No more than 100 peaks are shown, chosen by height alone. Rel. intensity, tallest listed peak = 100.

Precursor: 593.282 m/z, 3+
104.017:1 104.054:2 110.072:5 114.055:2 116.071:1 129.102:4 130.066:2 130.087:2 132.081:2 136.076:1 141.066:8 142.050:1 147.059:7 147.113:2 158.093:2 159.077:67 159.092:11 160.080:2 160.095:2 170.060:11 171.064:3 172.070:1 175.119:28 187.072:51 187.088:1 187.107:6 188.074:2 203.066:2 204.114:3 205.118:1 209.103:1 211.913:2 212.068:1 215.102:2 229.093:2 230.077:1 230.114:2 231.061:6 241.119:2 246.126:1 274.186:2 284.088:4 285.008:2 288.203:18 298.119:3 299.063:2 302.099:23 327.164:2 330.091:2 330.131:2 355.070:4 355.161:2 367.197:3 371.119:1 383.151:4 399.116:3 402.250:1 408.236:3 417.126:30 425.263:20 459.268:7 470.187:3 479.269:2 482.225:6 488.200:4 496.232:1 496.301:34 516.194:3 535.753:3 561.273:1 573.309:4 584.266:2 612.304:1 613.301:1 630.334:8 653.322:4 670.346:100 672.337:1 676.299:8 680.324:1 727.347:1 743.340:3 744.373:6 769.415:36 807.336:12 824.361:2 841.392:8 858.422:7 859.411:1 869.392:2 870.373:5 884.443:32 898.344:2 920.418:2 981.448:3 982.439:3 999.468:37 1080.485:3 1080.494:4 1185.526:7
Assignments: 175.119 y(1)+ +R | 274.186 y(2)+ +V | 402.250 y(3)+ +Q | 459.268 y(4)+ +G | 573.309 y(5)+ +N | 630.334 y(6)+ +G | 744.373 y(7)+ +N | 858.422 y(8)+ +N | 561.273 b(5)+ | 676.299 b(6)+ +D | 807.336 b(7)+ +M | 920.418 b(8)+ +I | 158.093 y(1)-NH3+ | 613.301 y(6)-NH3+ | 727.347 y(7)-NH3+ | 841.392 y(8)-NH3+ | 612.304 b(6)-CH4SO+ | 743.340 b(7)-CH4SO+ | 104.054 immonium M
Sequences that fit:
1. KGEM(+15.99)VDMINNGNGQVR | highly likely, 90%
Molecular formula: C70H120N24O26S2
Explained intensity: 14%
Backbone bonds with an ion: 11 of 15
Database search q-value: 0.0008
Organism: Bacillus subtilis
Order taken from the database: K1-V5

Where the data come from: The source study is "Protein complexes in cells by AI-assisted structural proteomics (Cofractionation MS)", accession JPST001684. organism=Bacillus subtilis subsp. subtilis str. 168. The study maps protein–protein interactions in Bacillus subtilis by combining in-cell crosslinking MS, co-fractionation MS and AlphaFold-Multimer structure prediction. In this co-fractionation dataset, lysates of cells crosslinked in vivo with DSSO and of untreated cells (three replicates each) were separated by size exclusion chromatography and fractions analysed by label-free LC-MS/MS to compare co-elution profiles. Sample details: strain: 168. Proteins were subjected to digestion with trypsin. Which instrument? Q Exactive.